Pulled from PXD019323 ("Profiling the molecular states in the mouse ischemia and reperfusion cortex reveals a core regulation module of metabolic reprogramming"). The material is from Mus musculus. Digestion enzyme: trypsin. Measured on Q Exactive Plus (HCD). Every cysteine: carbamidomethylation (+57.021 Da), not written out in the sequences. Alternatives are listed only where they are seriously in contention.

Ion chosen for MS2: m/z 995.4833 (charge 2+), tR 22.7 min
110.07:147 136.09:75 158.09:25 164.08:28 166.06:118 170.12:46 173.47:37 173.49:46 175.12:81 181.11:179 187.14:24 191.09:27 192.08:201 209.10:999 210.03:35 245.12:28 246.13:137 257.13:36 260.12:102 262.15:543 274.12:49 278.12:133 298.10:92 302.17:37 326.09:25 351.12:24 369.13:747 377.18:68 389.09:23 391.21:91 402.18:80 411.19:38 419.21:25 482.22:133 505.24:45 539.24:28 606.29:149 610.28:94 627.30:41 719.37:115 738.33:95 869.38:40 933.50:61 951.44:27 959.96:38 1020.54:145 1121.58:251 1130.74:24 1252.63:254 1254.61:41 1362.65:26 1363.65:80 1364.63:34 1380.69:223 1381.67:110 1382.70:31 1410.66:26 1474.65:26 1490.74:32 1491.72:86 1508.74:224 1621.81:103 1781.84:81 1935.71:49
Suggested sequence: AHCIQQMTSK(+86.04)LTQDSR
Chance of being right: 0.90
Mods: hydroxyisobutyrylation on K10; Theoretical neutral mass: 1988.9408 Da; Error: +5.7 ppm
Peak annotations: [(175.12, "y1"), (262.15, "y2"), (377.18, "y3"), (505.24, "y4"), (606.29, "y5"), (719.37, "y6"), (933.50, "y7"), (1020.54, "y8"), (1121.58, "y9"), (1252.63, "y10"), (1380.69, "y11"), (1508.74, "y12"), (1621.81, "y13"), (1781.84, "y14"), (959.96, "y15++"), (209.10, "b2"), (369.13, "b3"), (482.22, "b4"), (610.28, "b5"), (738.33, "b6"), (869.38, "b7"), (158.09, "y1-NH3"), (245.12, "y2-NH3"), (1362.65, "y11-H2O"), (1363.65, "y11-NH3"), (1490.74, "y12-H2O"), (1491.72, "y12-NH3"), (951.44, "y15-NH3++"), (191.09, "b2-H2O"), (351.12, "b3-H2O"), (627.30, "b10-H2O++"), (181.11, "a2"), (246.13, "CI-CO internal"), (257.13, "QQ internal"), (274.12, "CI internal"), (298.10, "HC internal"), (402.18, "CIQ internal"), (539.24, "HCIQ internal"), (110.07, "H immonium")]